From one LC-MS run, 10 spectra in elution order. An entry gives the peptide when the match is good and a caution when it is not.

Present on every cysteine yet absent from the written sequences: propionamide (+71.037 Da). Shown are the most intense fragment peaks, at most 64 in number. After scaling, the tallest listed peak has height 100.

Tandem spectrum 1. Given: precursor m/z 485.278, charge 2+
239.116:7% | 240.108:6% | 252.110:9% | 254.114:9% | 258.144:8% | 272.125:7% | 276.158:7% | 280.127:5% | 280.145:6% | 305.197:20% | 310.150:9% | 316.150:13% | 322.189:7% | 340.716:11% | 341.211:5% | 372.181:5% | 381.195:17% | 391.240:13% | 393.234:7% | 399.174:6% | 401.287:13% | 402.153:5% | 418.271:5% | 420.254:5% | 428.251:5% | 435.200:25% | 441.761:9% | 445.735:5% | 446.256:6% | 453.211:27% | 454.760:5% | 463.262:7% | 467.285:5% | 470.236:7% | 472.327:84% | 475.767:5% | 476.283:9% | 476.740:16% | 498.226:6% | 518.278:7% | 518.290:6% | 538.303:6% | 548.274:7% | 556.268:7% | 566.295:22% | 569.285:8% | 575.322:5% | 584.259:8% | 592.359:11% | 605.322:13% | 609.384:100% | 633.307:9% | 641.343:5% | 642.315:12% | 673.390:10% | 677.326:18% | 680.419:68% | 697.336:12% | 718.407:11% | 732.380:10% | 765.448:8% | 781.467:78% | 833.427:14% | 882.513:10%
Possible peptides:
1. STTAHAILR (99%)
Matched intensity: 51%
Measured neutral mass: 968.541 Da
Stretches of unproven order: I7-R9
Fragment ions:
239.116:7% "?" | 240.108:6% "?" | 252.110:9% "?" | 254.114:9% "?" | 258.144:8% "?" | 272.125:7% "b3-18" | 276.158:7% "?" | 280.127:5% "?" | 280.145:6% "?" | 305.197:20% "y5^2" | 310.150:9% "int. TAH" | 316.150:13% "?" | 322.189:7% "int. HAI" | 340.716:11% "y6^2" | 341.211:5% "?" | 372.181:5% "?" | 381.195:17% "?" | 391.240:13% "y7^2" | 393.234:7% "?" | 399.174:6% "?" | 401.287:13% "y3" | 402.153:5% "?" | 418.271:5% "?" | 420.254:5% "?" | 428.251:5% "?" | 435.200:25% "?" | 441.761:9% "y8^2" | 445.735:5% "?" | 446.256:6% "?" | 453.211:27% "?" | 454.760:5% "?" | 463.262:7% "?" | 467.285:5% "?" | 470.236:7% "a5" | 472.327:84% "y4" | 475.767:5% "?" | 476.283:9% "?" | 476.740:16% "?" | 498.226:6% "b5" | 518.278:7% "?" | 518.290:6% "?" | 538.303:6% "?" | 548.274:7% "?" | 556.268:7% "?" | 566.295:22% "?" | 569.285:8% "?" | 575.322:5% "?" | 584.259:8% "?" | 592.359:11% "y5-17" | 605.322:13% "?" | 609.384:100% "y5" | 633.307:9% "?" | 641.343:5% "?" | 642.315:12% "?" | 673.390:10% "?" | 677.326:18% "?" | 680.419:68% "y6" | 697.336:12% "?" | 718.407:11% "?" | 732.380:10% "?" | 765.448:8% "?" | 781.467:78% "y7" | 833.427:14% "?" | 882.513:10% "y8"
Looks chimeric with: HTVDIEEK, 2+, precursor 485.75. Ions: y2 276.158 | b4 453.211 | y4 518.278 | b5 566.295 | y5 633.307 | y6 732.380 | y7 833.427

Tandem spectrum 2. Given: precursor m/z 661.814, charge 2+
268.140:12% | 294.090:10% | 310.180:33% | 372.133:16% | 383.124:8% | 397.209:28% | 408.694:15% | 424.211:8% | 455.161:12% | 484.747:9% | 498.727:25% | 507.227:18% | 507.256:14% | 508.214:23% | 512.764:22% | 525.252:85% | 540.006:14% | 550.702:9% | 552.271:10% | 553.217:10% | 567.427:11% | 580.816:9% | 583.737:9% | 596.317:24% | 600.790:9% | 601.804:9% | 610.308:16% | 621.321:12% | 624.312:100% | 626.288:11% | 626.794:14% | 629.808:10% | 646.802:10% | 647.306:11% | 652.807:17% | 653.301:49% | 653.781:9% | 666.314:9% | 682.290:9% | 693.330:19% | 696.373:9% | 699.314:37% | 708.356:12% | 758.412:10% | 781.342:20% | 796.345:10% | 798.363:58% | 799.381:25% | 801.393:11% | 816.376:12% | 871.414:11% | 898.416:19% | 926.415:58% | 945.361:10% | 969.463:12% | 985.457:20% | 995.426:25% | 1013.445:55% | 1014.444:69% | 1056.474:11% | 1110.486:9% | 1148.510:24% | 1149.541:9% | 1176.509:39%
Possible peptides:
1. (-17.03)-QRQEVCQSYK (99%)
Matched intensity: 57%
Measured neutral mass: 1321.613 Da
Stretches of unproven order: Q1-R2, Q3-V5
Fragment ions:
268.140:12% "b2" | 294.090:10% "?" | 310.180:33% "y2" | 372.133:16% "?" | 383.124:8% "?" | 397.209:28% "y3" | 408.694:15% "?" | 424.211:8% "?" | 455.161:12% "?" | 484.747:9% "?" | 498.727:25% "?" | 507.227:18% "b8^2" | 507.256:14% "y4-18" | 508.214:23% "b4-17" | 512.764:22% "?" | 525.252:85% "?" | 540.006:14% "?" | 550.702:9% "?" | 552.271:10% "?" | 553.217:10% "?" | 567.427:11% "?" | 580.816:9% "?" | 583.737:9% "?" | 596.317:24% "a5" | 600.790:9% "?" | 601.804:9% "?" | 610.308:16% "?" | 621.321:12% "?" | 624.312:100% "b5" | 626.288:11% "?" | 626.794:14% "?" | 629.808:10% "?" | 646.802:10% "?" | 647.306:11% "?" | 652.807:17% "precursor-18^2" | 653.301:49% "precursor-17^2" | 653.781:9% "?" | 666.314:9% "?" | 682.290:9% "y5-17" | 693.330:19% "?" | 696.373:9% "?" | 699.314:37% "y5" | 708.356:12% "?" | 758.412:10% "?" | 781.342:20% "b6-17" | 796.345:10% "?" | 798.363:58% "b6" | 799.381:25% "?" | 801.393:11% "?" | 816.376:12% "?" | 871.414:11% "?" | 898.416:19% "a7" | 926.415:58% "b7" | 945.361:10% "?" | 969.463:12% "?" | 985.457:20% "a8" | 995.426:25% "b8-18" | 1013.445:55% "b8" | 1014.444:69% "b8 M+1" | 1056.474:11% "?" | 1110.486:9% "?" | 1148.510:24% "a9" | 1149.541:9% "?" | 1176.509:39% "b9"

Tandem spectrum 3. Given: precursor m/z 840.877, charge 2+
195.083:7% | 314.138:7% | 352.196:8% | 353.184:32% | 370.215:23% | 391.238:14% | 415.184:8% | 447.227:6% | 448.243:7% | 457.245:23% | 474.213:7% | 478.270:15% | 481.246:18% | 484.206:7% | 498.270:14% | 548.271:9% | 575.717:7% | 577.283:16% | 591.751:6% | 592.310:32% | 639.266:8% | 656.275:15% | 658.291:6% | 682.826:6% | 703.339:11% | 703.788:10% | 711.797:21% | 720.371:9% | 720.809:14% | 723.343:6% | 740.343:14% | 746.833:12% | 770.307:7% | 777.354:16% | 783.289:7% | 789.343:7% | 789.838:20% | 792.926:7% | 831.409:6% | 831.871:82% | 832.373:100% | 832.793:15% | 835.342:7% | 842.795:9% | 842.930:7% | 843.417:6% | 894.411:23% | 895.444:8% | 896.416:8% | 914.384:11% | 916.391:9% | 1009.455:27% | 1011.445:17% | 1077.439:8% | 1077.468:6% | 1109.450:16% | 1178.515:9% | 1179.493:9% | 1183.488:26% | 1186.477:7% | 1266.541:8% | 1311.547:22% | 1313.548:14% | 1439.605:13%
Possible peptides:
1. QLQQCDCQNSLMK (99%)
Matched intensity: 55%
Measured neutral mass: 1679.739 Da
Stretches of unproven order: Q1-L2, L11-K13
Fragment ions:
195.083:7% "?" | 314.138:7% "?" | 352.196:8% "b3-18" | 353.184:32% "b3-17" | 370.215:23% "b3" | 391.238:14% "y3" | 415.184:8% "?" | 447.227:6% "?" | 448.243:7% "?" | 457.245:23% "?" | 474.213:7% "?" | 478.270:15% "y4" | 481.246:18% "b4-17" | 484.206:7% "?" | 498.270:14% "b4" | 548.271:9% "?" | 575.717:7% "?" | 577.283:16% "?" | 591.751:6% "?" | 592.310:32% "y5" | 639.266:8% "?" | 656.275:15% "y10^2" | 658.291:6% "?" | 682.826:6% "?" | 703.339:11% "y6-17" | 703.788:10% "?" | 711.797:21% "y11-17^2" | 720.371:9% "y6" | 720.809:14% "?" | 723.343:6% "?" | 740.343:14% "?" | 746.833:12% "?" | 770.307:7% "b6-17" | 777.354:16% "?" | 783.289:7% "?" | 789.343:7% "?" | 789.838:20% "?" | 792.926:7% "?" | 831.409:6% "?" | 831.871:82% "precursor-18^2" | 832.373:100% "precursor-17^2" | 832.793:15% "?" | 835.342:7% "?" | 842.795:9% "?" | 842.930:7% "?" | 843.417:6% "?" | 894.411:23% "y7" | 895.444:8% "?" | 896.416:8% "?" | 914.384:11% "?" | 916.391:9% "?" | 1009.455:27% "y8" | 1011.445:17% "?" | 1077.439:8% "?" | 1077.468:6% "?" | 1109.450:16% "?" | 1178.515:9% "?" | 1179.493:9% "?" | 1183.488:26% "y9" | 1186.477:7% "b9-17" | 1266.541:8% "?" | 1311.547:22% "y10" | 1313.548:14% "?" | 1439.605:13% "y11"
Looks chimeric with: TPDTSTYCYETAEK, 2+, precursor 840.36. Ions: b4 415.184 | y4 448.243 | y5 577.283 | y6 740.343

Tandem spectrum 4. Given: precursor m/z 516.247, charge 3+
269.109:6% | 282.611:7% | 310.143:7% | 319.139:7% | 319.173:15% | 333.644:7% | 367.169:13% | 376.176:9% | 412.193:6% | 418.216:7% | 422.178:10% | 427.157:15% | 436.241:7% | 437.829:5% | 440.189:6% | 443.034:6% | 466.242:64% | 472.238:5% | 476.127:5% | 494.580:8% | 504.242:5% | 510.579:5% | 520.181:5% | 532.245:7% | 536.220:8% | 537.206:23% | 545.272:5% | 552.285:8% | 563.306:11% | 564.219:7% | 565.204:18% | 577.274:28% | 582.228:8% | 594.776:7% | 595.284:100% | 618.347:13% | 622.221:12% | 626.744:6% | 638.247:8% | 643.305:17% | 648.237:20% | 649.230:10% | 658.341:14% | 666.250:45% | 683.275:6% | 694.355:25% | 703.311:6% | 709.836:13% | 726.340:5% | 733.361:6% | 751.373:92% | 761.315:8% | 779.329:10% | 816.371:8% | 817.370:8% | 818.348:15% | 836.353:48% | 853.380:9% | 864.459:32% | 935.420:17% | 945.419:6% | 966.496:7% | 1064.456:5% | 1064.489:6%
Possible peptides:
1. QDSNHTIGVEFGSR (99%)
Matched intensity: 62%
Measured neutral mass: 1545.719 Da
Stretches of unproven order: D2-H5, G12-R14
Fragment ions:
269.109:6% "?" | 282.611:7% "b5-18^2" | 310.143:7% "?" | 319.139:7% "?" | 319.173:15% "y3" | 333.644:7% "?" | 367.169:13% "?" | 376.176:9% "?" | 412.193:6% "?" | 418.216:7% "?" | 422.178:10% "?" | 427.157:15% "b4-18" | 436.241:7% "?" | 437.829:5% "?" | 440.189:6% "int. SNHT" | 443.034:6% "?" | 466.242:64% "y4" | 472.238:5% "?" | 476.127:5% "?" | 494.580:8% "?" | 504.242:5% "?" | 510.579:5% "?" | 520.181:5% "?" | 532.245:7% "b10-18^2" | 536.220:8% "?" | 537.206:23% "?" | 545.272:5% "?" | 552.285:8% "?" | 563.306:11% "?" | 564.219:7% "b5-18" | 565.204:18% "b5-17" | 577.274:28% "y5-18" | 582.228:8% "b5" | 594.776:7% "?" | 595.284:100% "y5" | 618.347:13% "?" | 622.221:12% "?" | 626.744:6% "?" | 638.247:8% "?" | 643.305:17% "?" | 648.237:20% "?" | 649.230:10% "?" | 658.341:14% "?" | 666.250:45% "b6-17" | 683.275:6% "b6" | 694.355:25% "y6" | 703.311:6% "?" | 709.836:13% "y13^2" | 726.340:5% "?" | 733.361:6% "y7-18" | 751.373:92% "y7" | 761.315:8% "?" | 779.329:10% "b7-17" | 816.371:8% "?" | 817.370:8% "?" | 818.348:15% "?" | 836.353:48% "b8-17" | 853.380:9% "b8" | 864.459:32% "y8" | 935.420:17% "b9-17" | 945.419:6% "?" | 966.496:7% "?" | 1064.456:5% "b10-17" | 1064.489:6% "?"

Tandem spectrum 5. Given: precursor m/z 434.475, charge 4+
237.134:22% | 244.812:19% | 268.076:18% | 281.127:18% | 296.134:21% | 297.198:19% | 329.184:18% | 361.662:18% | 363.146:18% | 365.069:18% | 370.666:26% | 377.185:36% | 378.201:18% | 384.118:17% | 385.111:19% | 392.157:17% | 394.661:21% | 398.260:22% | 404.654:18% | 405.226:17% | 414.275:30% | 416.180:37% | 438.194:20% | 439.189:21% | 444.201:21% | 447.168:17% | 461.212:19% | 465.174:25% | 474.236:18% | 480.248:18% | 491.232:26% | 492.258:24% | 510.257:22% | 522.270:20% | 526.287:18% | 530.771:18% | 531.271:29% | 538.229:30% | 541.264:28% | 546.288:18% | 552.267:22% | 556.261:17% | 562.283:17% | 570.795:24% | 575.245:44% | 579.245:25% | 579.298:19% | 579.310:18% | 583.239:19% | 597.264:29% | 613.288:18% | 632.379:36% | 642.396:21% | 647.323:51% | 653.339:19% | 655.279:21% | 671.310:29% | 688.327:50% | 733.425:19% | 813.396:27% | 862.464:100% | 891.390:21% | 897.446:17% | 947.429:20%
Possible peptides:
1. VYNNALINWHHPEK (90%)
Matched intensity: 13%
Measured neutral mass: 1733.871 Da
Stretches of unproven order: V1-N3, A5-L6, N8-W9, H11-K14
Fragment ions:
237.134:22% "?" | 244.812:19% "?" | 268.076:18% "?" | 281.127:18% "?" | 296.134:21% "?" | 297.198:19% "?" | 329.184:18% "?" | 361.662:18% "?" | 363.146:18% "?" | 365.069:18% "?" | 370.666:26% "?" | 377.185:36% "b3" | 378.201:18% "?" | 384.118:17% "?" | 385.111:19% "?" | 392.157:17% "?" | 394.661:21% "?" | 398.260:22% "?" | 404.654:18% "?" | 405.226:17% "?" | 414.275:30% "?" | 416.180:37% "?" | 438.194:20% "?" | 439.189:21% "?" | 444.201:21% "?" | 447.168:17% "?" | 461.212:19% "?" | 465.174:25% "?" | 474.236:18% "y7^2" | 480.248:18% "?" | 491.232:26% "b4" | 492.258:24% "y4-18" | 510.257:22% "y4" | 522.270:20% "?" | 526.287:18% "?" | 530.771:18% "y8^2" | 531.271:29% "?" | 538.229:30% "?" | 541.264:28% "?" | 546.288:18% "?" | 552.267:22% "?" | 556.261:17% "?" | 562.283:17% "?" | 570.795:24% "?" | 575.245:44% "?" | 579.245:25% "?" | 579.298:19% "?" | 579.310:18% "?" | 583.239:19% "?" | 597.264:29% "?" | 613.288:18% "?" | 632.379:36% "?" | 642.396:21% "?" | 647.323:51% "y5" | 653.339:19% "?" | 655.279:21% "?" | 671.310:29% "?" | 688.327:50% "?" | 733.425:19% "?" | 813.396:27% "?" | 862.464:100% "?" | 891.390:21% "?" | 897.446:17% "?" | 947.429:20% "?"

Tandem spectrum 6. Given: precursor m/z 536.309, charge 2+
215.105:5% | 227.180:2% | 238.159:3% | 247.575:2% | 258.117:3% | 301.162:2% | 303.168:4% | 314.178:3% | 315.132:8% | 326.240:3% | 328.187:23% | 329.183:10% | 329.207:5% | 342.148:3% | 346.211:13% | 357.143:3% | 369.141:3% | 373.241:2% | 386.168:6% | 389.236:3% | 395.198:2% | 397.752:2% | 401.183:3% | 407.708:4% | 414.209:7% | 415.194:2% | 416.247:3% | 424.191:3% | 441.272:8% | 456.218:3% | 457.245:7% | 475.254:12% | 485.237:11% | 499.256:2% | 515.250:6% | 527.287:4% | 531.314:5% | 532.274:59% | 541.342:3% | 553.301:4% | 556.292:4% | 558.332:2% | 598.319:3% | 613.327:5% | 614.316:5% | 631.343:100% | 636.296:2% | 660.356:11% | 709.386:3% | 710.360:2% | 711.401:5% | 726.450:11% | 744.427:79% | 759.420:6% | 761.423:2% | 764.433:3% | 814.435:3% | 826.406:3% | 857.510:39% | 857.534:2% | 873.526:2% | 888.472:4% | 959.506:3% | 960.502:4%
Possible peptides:
1. DVILVGEQAK (99%)
Matched intensity: 69%
Measured neutral mass: 1070.603 Da
Stretches of unproven order: D1-V2, Q8-K10
Fragment ions:
215.105:5% "b2" | 227.180:2% "?" | 238.159:3% "?" | 247.575:2% "?" | 258.117:3% "?" | 301.162:2% "?" | 303.168:4% "?" | 314.178:3% "?" | 315.132:8% "int. GEQ" | 326.240:3% "?" | 328.187:23% "b3" | 329.183:10% "y3-17" | 329.207:5% "?" | 342.148:3% "?" | 346.211:13% "y3" | 357.143:3% "?" | 369.141:3% "?" | 373.241:2% "?" | 386.168:6% "int. GEQA" | 389.236:3% "?" | 395.198:2% "?" | 397.752:2% "?" | 401.183:3% "?" | 407.708:4% "?" | 414.209:7% "?" | 415.194:2% "?" | 416.247:3% "?" | 424.191:3% "?" | 441.272:8% "b4" | 456.218:3% "?" | 457.245:7% "y4-18" | 475.254:12% "y4" | 485.237:11% "?" | 499.256:2% "?" | 515.250:6% "y5-17" | 527.287:4% "?" | 531.314:5% "?" | 532.274:59% "y5" | 541.342:3% "?" | 553.301:4% "?" | 556.292:4% "?" | 558.332:2% "?" | 598.319:3% "?" | 613.327:5% "y6-18" | 614.316:5% "y6-17" | 631.343:100% "y6" | 636.296:2% "?" | 660.356:11% "?" | 709.386:3% "?" | 710.360:2% "?" | 711.401:5% "?" | 726.450:11% "?" | 744.427:79% "y7" | 759.420:6% "?" | 761.423:2% "?" | 764.433:3% "?" | 814.435:3% "?" | 826.406:3% "?" | 857.510:39% "y8" | 857.534:2% "?" | 873.526:2% "?" | 888.472:4% "?" | 959.506:3% "?" | 960.502:4% "?"
Looks chimeric with: LAEVEAALEK, 2+, precursor 536.80. Ions: y5 531.314 | y6 660.356 | y8 888.472 | y9 959.506

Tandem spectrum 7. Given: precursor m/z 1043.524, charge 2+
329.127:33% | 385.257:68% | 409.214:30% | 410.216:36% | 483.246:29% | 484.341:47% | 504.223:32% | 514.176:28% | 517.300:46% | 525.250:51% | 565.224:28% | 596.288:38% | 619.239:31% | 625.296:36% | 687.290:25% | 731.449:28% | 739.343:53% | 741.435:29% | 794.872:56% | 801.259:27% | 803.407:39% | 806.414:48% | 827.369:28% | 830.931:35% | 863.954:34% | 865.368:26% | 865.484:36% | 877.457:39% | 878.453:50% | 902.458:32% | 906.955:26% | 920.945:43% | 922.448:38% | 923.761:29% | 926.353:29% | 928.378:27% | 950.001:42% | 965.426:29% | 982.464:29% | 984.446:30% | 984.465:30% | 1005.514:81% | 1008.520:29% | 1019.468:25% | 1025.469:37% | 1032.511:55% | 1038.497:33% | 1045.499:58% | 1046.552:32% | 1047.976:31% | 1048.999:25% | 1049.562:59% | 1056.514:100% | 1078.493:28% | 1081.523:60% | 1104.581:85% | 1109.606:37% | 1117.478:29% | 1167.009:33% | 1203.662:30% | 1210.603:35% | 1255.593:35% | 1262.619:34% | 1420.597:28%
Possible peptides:
1. FVYAGSNSGVVQAPLAFCGK (99%)
Matched intensity: 27%
Measured neutral mass: 2085.033 Da
Stretches of unproven order: F1-A4, G5-S6, S8-G9, P14-L15, F17-K20
Fragment ions:
329.127:33% "?" | 385.257:68% "?" | 409.214:30% "?" | 410.216:36% "?" | 483.246:29% "?" | 484.341:47% "?" | 504.223:32% "?" | 514.176:28% "?" | 517.300:46% "?" | 525.250:51% "y4" | 565.224:28% "?" | 596.288:38% "y5" | 619.239:31% "?" | 625.296:36% "b6" | 687.290:25% "?" | 731.449:28% "?" | 739.343:53% "b7" | 741.435:29% "?" | 794.872:56% "?" | 801.259:27% "?" | 803.407:39% "y16^2" | 806.414:48% "y7" | 827.369:28% "?" | 830.931:35% "?" | 863.954:34% "?" | 865.368:26% "b9-18" | 865.484:36% "?" | 877.457:39% "y8" | 878.453:50% "?" | 902.458:32% "?" | 906.955:26% "?" | 920.945:43% "?" | 922.448:38% "?" | 923.761:29% "?" | 926.353:29% "?" | 928.378:27% "?" | 950.001:42% "?" | 965.426:29% "b10-17" | 982.464:29% "b10" | 984.446:30% "?" | 984.465:30% "?" | 1005.514:81% "y9" | 1008.520:29% "?" | 1019.468:25% "?" | 1025.469:37% "?" | 1032.511:55% "?" | 1038.497:33% "?" | 1045.499:58% "?" | 1046.552:32% "?" | 1047.976:31% "?" | 1048.999:25% "?" | 1049.562:59% "?" | 1056.514:100% "?" | 1078.493:28% "?" | 1081.523:60% "b11" | 1104.581:85% "y10" | 1109.606:37% "?" | 1117.478:29% "?" | 1167.009:33% "?" | 1203.662:30% "y11" | 1210.603:35% "?" | 1255.593:35% "?" | 1262.619:34% "b13-18" | 1420.597:28% "?"

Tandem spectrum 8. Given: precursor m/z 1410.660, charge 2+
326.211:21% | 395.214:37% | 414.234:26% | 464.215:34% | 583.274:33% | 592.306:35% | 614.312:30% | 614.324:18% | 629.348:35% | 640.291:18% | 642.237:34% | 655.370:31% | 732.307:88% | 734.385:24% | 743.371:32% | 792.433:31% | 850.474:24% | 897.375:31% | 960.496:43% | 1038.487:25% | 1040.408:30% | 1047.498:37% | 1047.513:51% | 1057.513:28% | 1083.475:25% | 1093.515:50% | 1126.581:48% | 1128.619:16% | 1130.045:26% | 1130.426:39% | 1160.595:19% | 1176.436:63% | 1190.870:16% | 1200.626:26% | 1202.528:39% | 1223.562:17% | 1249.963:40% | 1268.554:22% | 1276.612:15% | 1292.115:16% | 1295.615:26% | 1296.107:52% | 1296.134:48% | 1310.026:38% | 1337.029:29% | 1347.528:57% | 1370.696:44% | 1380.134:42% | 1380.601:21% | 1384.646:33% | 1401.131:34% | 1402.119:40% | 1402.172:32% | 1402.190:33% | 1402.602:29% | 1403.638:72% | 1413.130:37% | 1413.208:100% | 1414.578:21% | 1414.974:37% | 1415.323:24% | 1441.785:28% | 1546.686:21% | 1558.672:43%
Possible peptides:
1. TEPM(+15.99)AWNETADLGLDIGAQGEPLGYR (60%)
Measured neutral mass: 2819.305 Da
Fragment ions:
326.211:21% "?" | 395.214:37% "?" | 414.234:26% "?" | 464.215:34% "?" | 583.274:33% "?" | 592.306:35% "?" | 614.312:30% "?" | 614.324:18% "?" | 629.348:35% "?" | 640.291:18% "?" | 642.237:34% "?" | 655.370:31% "?" | 732.307:88% "b6" | 734.385:24% "y6" | 743.371:32% "?" | 792.433:31% "?" | 850.474:24% "?" | 897.375:31% "?" | 960.496:43% "?" | 1038.487:25% "?" | 1040.408:30% "?" | 1047.498:37% "?" | 1047.513:51% "y10" | 1057.513:28% "?" | 1083.475:25% "b10-64" | 1093.515:50% "?" | 1126.581:48% "?" | 1128.619:16% "?" | 1130.045:26% "?" | 1130.426:39% "b10-17" | 1160.595:19% "y11" | 1176.436:63% "?" | 1190.870:16% "?" | 1200.626:26% "?" | 1202.528:39% "?" | 1223.562:17% "?" | 1249.963:40% "?" | 1268.554:22% "?" | 1276.612:15% "?" | 1292.115:16% "?" | 1295.615:26% "y24^2" | 1296.107:52% "y24^2 M+1" | 1296.134:48% "?" | 1310.026:38% "?" | 1337.029:29% "?" | 1347.528:57% "?" | 1370.696:44% "y13-18" | 1380.134:42% "?" | 1380.601:21% "?" | 1384.646:33% "?" | 1401.131:34% "?" | 1402.119:40% "?" | 1402.172:32% "precursor-17^2" | 1402.190:33% "?" | 1402.602:29% "?" | 1403.638:72% "?" | 1413.130:37% "?" | 1413.208:100% "?" | 1414.578:21% "b13-18" | 1414.974:37% "?" | 1415.323:24% "?" | 1441.785:28% "?" | 1546.686:21% "?" | 1558.672:43% "?"

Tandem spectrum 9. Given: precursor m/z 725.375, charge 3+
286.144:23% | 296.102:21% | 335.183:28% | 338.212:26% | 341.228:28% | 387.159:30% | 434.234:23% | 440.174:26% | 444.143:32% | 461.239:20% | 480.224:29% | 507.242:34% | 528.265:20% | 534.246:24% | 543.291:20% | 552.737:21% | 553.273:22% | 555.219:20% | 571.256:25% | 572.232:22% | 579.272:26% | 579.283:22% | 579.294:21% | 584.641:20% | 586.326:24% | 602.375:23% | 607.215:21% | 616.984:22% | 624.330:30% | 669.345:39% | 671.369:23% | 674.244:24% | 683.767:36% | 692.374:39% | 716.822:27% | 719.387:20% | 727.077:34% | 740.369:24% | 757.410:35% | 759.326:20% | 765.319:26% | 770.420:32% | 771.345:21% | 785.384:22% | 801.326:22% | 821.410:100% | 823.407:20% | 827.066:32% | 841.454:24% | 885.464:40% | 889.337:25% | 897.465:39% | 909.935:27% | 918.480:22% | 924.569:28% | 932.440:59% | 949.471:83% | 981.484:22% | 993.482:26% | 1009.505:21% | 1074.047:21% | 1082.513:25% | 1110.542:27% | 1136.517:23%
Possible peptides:
1. VIQGDGVDINTLQEIVEGM(+15.99)K (90%)
Matched intensity: 22%
Measured neutral mass: 2173.103 Da
Stretches of unproven order: V1-I2, Q3-I9, N10-L12, V16-K20
Fragment ions:
286.144:23% "?" | 296.102:21% "?" | 335.183:28% "?" | 338.212:26% "?" | 341.228:28% "?" | 387.159:30% "?" | 434.234:23% "?" | 440.174:26% "?" | 444.143:32% "?" | 461.239:20% "?" | 480.224:29% "?" | 507.242:34% "?" | 528.265:20% "?" | 534.246:24% "?" | 543.291:20% "?" | 552.737:21% "?" | 553.273:22% "?" | 555.219:20% "?" | 571.256:25% "?" | 572.232:22% "?" | 579.272:26% "?" | 579.283:22% "y5" | 579.294:21% "?" | 584.641:20% "?" | 586.326:24% "?" | 602.375:23% "?" | 607.215:21% "?" | 616.984:22% "?" | 624.330:30% "?" | 669.345:39% "?" | 671.369:23% "?" | 674.244:24% "?" | 683.767:36% "?" | 692.374:39% "y6" | 716.822:27% "?" | 719.387:20% "?" | 727.077:34% "?" | 740.369:24% "?" | 757.410:35% "y7-64" | 759.326:20% "?" | 765.319:26% "?" | 770.420:32% "?" | 771.345:21% "?" | 785.384:22% "?" | 801.326:22% "?" | 821.410:100% "y7" | 823.407:20% "?" | 827.066:32% "?" | 841.454:24% "?" | 885.464:40% "?" | 889.337:25% "?" | 897.465:39% "b9" | 909.935:27% "?" | 918.480:22% "?" | 924.569:28% "?" | 932.440:59% "y8-17" | 949.471:83% "y8" | 981.484:22% "y18^2" | 993.482:26% "?" | 1009.505:21% "?" | 1074.047:21% "?" | 1082.513:25% "?" | 1110.542:27% "?" | 1136.517:23% "?"

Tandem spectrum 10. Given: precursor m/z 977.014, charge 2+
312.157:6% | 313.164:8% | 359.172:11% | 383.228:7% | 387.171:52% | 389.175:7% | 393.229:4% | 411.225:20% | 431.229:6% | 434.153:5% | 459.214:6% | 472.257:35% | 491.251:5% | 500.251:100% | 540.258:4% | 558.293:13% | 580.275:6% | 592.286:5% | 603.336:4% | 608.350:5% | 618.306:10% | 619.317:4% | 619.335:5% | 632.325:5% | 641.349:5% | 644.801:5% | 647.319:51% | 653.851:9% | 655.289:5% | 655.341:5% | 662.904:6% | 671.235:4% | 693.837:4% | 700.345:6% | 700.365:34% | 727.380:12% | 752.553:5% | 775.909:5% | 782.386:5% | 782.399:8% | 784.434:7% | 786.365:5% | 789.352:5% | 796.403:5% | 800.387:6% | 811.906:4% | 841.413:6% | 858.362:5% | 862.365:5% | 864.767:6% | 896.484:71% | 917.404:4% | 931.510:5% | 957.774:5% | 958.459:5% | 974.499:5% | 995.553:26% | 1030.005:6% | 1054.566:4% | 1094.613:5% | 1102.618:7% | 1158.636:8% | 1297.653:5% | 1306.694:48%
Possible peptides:
1. (-17.03)-QQFIFPDVVPVPETPTR (90%)
Matched intensity: 65%
Measured neutral mass: 1952.013 Da
Stretches of unproven order: Q1-F3, P6-D7, P10-V11, P12-R17
Fragment ions:
312.157:6% "int. PDV" | 313.164:8% "?" | 359.172:11% "a3" | 383.228:7% "?" | 387.171:52% "b3" | 389.175:7% "?" | 393.229:4% "?" | 411.225:20% "int. PDVV" | 431.229:6% "?" | 434.153:5% "?" | 459.214:6% "?" | 472.257:35% "a4" | 491.251:5% "?" | 500.251:100% "b4" | 540.258:4% "?" | 558.293:13% "?" | 580.275:6% "?" | 592.286:5% "?" | 603.336:4% "?" | 608.350:5% "?" | 618.306:10% "?" | 619.317:4% "?" | 619.335:5% "?" | 632.325:5% "?" | 641.349:5% "?" | 644.801:5% "?" | 647.319:51% "b5" | 653.851:9% "y12^2" | 655.289:5% "?" | 655.341:5% "?" | 662.904:6% "?" | 671.235:4% "?" | 693.837:4% "?" | 700.345:6% "?" | 700.365:34% "y6" | 727.380:12% "y13^2" | 752.553:5% "?" | 775.909:5% "?" | 782.386:5% "?" | 782.399:8% "y7-17" | 784.434:7% "?" | 786.365:5% "?" | 789.352:5% "?" | 796.403:5% "?" | 800.387:6% "?" | 811.906:4% "?" | 841.413:6% "?" | 858.362:5% "?" | 862.365:5% "?" | 864.767:6% "?" | 896.484:71% "y8" | 917.404:4% "?" | 931.510:5% "?" | 957.774:5% "?" | 958.459:5% "b8" | 974.499:5% "?" | 995.553:26% "y9" | 1030.005:6% "?" | 1054.566:4% "?" | 1094.613:5% "y10" | 1102.618:7% "?" | 1158.636:8% "?" | 1297.653:5% "?" | 1306.694:48% "y12"

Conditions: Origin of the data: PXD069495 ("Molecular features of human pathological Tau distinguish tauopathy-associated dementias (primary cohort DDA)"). Source organism: Homo sapiens. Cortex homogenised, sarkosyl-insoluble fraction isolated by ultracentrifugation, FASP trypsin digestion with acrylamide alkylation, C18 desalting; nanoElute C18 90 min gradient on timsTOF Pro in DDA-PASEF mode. Cleaved with trypsin. Instrument = timsTOF Pro.